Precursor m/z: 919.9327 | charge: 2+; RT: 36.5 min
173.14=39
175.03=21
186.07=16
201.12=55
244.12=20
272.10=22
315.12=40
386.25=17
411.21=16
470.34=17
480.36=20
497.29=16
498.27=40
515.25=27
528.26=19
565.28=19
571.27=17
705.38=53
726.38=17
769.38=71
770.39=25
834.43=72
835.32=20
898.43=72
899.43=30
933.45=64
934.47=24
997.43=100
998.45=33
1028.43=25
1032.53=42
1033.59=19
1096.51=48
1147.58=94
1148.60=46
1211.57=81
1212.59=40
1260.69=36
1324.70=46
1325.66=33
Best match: SLANELDVVEGM[+15.9949]QFDR
ID confidence: almost certain
Chemical formula: C77H123N21O29S | Calculated mass: 1837.8516 Da | Intensity explained: 58% | Backbone bonds with an ion: 11 of 15 | Neutral mass: 1837.851 Da
Annotation:
175.03 → y(1)
565.28 → y(4)
769.38 → y(6)
898.43 → y(7)
997.43 → y(8)
1096.51 → y(9)
1211.57 → y(10)
1324.70 → y(11)
201.12 → b(2)
272.10 → b(3)
386.25 → b(4)
515.25 → b(5)
497.29 → b(5)-H2O
498.27 → b(5)-NH3
726.38 → b(7)-NH3
173.14 → a(2)
244.12 → a(3)
770.39 → y(6) isotope
899.43 → y(7) isotope
998.45 → y(8) isotope
1212.59 → y(10) isotope
1325.66 → y(11) isotope

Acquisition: Sample conditions: organism: enrichment culture (Acetobacterium wieringae and Comamonas sp.); material: cells; medium: H2/bicarbonate minimal medium; treatment: no isoprene; time: 10 days. Enzymatic digestion was performed using trypsin. Recorded with HCD fragmentation (instrument: Orbitrap Fusion Lumos). Fragment m/z values are accurate only to about 0.5.